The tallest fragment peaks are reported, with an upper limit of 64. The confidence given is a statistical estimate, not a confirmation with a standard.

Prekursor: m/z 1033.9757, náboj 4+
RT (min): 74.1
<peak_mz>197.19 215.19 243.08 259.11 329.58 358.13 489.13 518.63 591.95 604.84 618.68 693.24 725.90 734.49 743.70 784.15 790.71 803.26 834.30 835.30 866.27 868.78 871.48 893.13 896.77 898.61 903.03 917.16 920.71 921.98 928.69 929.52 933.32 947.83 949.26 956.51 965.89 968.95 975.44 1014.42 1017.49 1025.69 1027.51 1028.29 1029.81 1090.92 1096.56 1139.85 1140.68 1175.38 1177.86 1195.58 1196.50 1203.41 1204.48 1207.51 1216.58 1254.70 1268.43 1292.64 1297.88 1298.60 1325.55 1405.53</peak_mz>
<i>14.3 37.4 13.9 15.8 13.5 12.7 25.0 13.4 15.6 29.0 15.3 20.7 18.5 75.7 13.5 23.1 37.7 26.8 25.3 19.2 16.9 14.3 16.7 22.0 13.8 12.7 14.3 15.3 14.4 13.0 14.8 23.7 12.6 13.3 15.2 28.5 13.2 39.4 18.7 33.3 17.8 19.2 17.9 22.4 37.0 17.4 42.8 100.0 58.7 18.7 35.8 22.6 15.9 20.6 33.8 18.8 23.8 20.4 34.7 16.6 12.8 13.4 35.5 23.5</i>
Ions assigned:
y4: 489.13
y7 +C[Carbamidomethyl]AN: 834.30
y8 +D: 949.26
y9 +F: 1096.56
y10 +V: 1195.58
y17++: 1017.49
y18++ +F: 1090.92
y19++ +P: 1139.85
y20++ +A: 1175.38
y22++ +EG: 1268.43
y32+++: 1207.51
y34+++ +AA: 1254.70
y35+++ +E: 1297.88
b2 +EI: 243.08
b8: 866.27
b11++ +VC[Carbamidomethyl]G: 591.95
b17++: 893.13
b18++ +A: 928.69
b32+++: 1177.86
a2: 215.19
y13++ or y20+++: 784.15
precursor-H2O++++: 1029.81
y10 M+1: 1196.50
Leading candidate: EIEAANTHVC[Carbamidomethyl]GAMTLEGAPFLKPEHYAVFDC[Carbamidomethyl]ANPC[Carbamidomethyl]GR
Probability correct: 99%
Mods: carbamidomethylation on C10, carbamidomethylation on C31 and carbamidomethylation on C35; Chemical formula: C178H270N50O56S4; Calculated monoisotopic mass: 4131.8700 Da; Error: +0.9 ppm; Bond coverage: 16 of 36; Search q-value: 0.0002; Precursor neutral mass: 4131.874 Da; Residues the ladder does not order: E1-I2, N6-H8, V9-G11, A12-L15, E16-G17, L21-A27, C31-A32, P34-R37

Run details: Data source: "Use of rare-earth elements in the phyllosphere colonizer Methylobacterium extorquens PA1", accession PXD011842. The biological source of the sample is Methylorubrum extorquens PA1. Recorded for this sample: strain: PA1; material: bacterial cells. Proteolysis was carried out with trypsin. The instrument was Orbitrap Fusion, and the fragmentation method was HCD. Fragments were measured at unit resolution, so match them within 0.5 m/z.